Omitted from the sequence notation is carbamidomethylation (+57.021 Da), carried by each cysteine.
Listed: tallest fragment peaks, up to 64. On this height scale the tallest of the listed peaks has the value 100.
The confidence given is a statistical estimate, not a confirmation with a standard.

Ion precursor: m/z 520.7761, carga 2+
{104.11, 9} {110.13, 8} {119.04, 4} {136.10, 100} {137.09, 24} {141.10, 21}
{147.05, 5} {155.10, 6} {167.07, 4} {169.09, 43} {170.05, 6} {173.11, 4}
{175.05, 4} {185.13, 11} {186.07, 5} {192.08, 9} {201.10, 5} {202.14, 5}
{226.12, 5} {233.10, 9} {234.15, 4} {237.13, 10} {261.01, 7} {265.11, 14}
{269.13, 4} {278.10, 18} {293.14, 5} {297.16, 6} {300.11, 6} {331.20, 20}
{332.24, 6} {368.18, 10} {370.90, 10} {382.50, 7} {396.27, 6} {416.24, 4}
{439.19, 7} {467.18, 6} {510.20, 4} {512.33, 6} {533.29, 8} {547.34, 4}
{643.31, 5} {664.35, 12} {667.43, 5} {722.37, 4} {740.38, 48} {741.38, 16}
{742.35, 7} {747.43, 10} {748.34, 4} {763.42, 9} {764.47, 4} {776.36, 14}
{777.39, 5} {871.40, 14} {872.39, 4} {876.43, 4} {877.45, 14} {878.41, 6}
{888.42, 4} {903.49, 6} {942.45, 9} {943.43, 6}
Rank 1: YNVMHVAAK(+8)
Conf.: 99%
Modifications: a heavy SILAC label on K9 | Formula: C40[13C]6H73N11[15N]2O12S | Mass error: +1.2 ppm | From protein: Ankyrin repeat and LEM domain-containing protein 2 (ANKLE2, Q86XL3) | Location: 352-360 | Measured neutral mass: 1039.538 Da | Residues whose order the peaks leave open: none
Marked peaks: 104.11 Imm-M | 110.13 Imm-H | 155.10 y1 | 226.12 y2 | 261.01 b2-NH3 | 278.10 b2 | 297.16 y3 | 396.27 y4 | 439.19 y8 2+ | 533.29 y5 | 664.35 y6 | 763.42 y7 | 764.47 y7 isotope | 877.45 y8 | 878.41 y8 isotope

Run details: The sample was taken from Homo sapiens. The spectra were recorded on Orbitrap Fusion. Expect fragment mass errors of up to 0.5 m/z.